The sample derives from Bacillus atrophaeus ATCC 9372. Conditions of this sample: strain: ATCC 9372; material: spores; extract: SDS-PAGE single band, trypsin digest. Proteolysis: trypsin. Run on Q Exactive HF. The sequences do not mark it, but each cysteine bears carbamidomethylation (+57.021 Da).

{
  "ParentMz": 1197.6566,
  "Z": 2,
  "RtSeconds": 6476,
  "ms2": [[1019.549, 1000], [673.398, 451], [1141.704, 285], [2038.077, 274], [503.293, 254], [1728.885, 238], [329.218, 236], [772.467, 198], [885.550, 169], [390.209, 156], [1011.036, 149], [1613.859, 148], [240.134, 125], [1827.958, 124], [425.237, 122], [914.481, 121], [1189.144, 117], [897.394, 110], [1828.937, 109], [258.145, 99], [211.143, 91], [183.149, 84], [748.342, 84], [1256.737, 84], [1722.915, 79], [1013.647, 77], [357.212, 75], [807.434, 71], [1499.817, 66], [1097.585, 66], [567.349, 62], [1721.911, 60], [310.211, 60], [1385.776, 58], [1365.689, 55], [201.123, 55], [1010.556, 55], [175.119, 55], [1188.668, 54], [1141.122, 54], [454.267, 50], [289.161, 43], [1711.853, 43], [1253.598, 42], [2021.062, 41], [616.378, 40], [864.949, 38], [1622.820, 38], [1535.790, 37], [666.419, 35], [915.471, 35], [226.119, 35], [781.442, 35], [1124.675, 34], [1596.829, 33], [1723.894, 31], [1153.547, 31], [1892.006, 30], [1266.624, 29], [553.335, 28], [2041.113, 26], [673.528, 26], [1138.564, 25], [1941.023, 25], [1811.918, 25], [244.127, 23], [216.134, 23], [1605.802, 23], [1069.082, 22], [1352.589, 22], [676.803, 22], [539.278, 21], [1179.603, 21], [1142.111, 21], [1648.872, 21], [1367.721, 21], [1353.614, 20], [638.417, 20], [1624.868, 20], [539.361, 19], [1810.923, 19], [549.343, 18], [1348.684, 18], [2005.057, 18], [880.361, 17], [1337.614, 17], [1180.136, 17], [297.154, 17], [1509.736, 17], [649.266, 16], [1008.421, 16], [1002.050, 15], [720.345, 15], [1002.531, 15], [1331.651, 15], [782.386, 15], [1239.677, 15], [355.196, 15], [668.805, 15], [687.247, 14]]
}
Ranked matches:
* ISGVPIVDNNEDQKLVGIITNR, probability 0.99
PTMs: none
Chemical formula: C103H176N30O35
Calculated monoisotopic mass: 2393.2914 Da
Mass error: +3.0 ppm
Intensity explained: 82%
Backbone bonds with an ion: 20 of 21
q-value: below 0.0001
Taxon: Bacillus atrophaeus
Neutral mass: 2393.299 Da
Order not fixed by the main ion series: I1-S2
What each peak is:
y1	175.119
internal-PI-CO	183.149
b2	201.123
internal-PI	211.143
internal-SGV-H2O	226.119
b3-H2O	240.134
internal-SGV	244.127
b3	258.145
y2	289.161
internal-VPI	310.211
a4	329.218
b4	357.212
y3	390.209
internal-PIVD	425.237
b5	454.267
y4	503.293
internal-PIVDN	539.278
b6-H2O	549.343
b6	567.349
y5	616.378
b7	666.419
y6	673.398
y7	772.467
b8	781.442
y14++	807.434
y15++	864.949
y8	885.550
y16++	914.481
y18-NH3++	1011.036
y9	1013.647
y18++	1019.549
y19++	1069.082
y20++	1097.585
y10-NH3	1124.675
b11	1138.564
y10	1141.704
parent-NH3++	1189.144
b12	1253.598
y11	1256.737
y12	1385.776
y13	1499.817
y14-NH3	1596.829
b15-NH3	1605.802
y14	1613.859
y15-NH3	1711.853
b16	1721.911
b16 M+1	1722.915
y15	1728.885
y16-NH3	1810.923
y16-NH3 M+1	1811.918
y16	1827.958
b18	1892.006
y17	1941.023
y18-NH3	2021.062
y18	2038.077